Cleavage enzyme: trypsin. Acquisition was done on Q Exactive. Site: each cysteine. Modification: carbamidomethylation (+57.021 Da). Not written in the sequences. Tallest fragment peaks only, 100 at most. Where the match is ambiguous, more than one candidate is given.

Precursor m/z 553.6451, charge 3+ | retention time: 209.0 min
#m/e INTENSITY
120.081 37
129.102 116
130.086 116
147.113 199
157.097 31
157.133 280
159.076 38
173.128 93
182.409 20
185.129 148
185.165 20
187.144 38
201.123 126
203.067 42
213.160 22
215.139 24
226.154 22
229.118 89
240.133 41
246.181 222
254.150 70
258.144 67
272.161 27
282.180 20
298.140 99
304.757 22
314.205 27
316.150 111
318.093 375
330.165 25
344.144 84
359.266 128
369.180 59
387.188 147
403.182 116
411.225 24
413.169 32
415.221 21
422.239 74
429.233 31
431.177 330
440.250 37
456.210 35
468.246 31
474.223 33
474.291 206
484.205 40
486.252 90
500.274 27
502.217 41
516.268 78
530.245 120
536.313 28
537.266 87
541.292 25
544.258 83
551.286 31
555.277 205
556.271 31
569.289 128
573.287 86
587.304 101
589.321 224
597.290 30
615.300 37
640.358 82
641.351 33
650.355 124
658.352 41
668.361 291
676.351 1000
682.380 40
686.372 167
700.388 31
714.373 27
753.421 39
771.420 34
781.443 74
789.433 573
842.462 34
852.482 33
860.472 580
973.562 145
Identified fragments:
- y(1), 147.113
- y(2), 246.181
- y(3), 359.266
- y(4), 474.291
- y(5), 589.321
- y(6), 676.351
- y(7), 789.433
- y(8), 860.472
- y(9), 973.562
- b(2), 157.097
- b(3), 258.144
- b(5), 486.252
- b(6), 573.287
- b(7), 686.372
- y(1)-NH3, 130.086
- y(6)-NH3 2+, 330.165
- y(7)-H2O, 771.420
- y(8)-H2O, 842.462
- b(3)-H2O, 240.133
- b(5)-H2O, 468.246
- b(6)-H2O, 555.277
- b(7)-H2O, 668.361
- b(8)-H2O, 781.443
- b(9)-H2O, 852.482
- a(2), 129.102
- int LA-CO, 157.133
- int GT, 159.076
- int SL-CO, 173.128
- int LA, 185.129
- int LV-CO, 185.165
- int TL-CO, 187.144
- int SL, 201.123
- int DS, 203.067
- int LV, 213.160
- int TL, 215.139
- int LD, 229.118
- int GTL-H2O, 254.150
- int GTL, 272.161
- int LDS-H2O, 298.140
- int SLL, 314.205
- int LDS, 316.150
- int SDD, 318.093
- int DDL, 344.144
- int GTLD, 387.188
- int LDSL, 429.233
- int LSDD, 431.177
First choice: VGTLDSLLALSDDLVK (very strong, 99%)
Molecular formula: C73H127N17O26
Calculated mass: 1657.9138 Da
Precursor mass error: -0.2 ppm
Matched intensity: 79%
Cleavages seen: 13 of 15
Residues the ladder does not order: V1-G2, L4-D5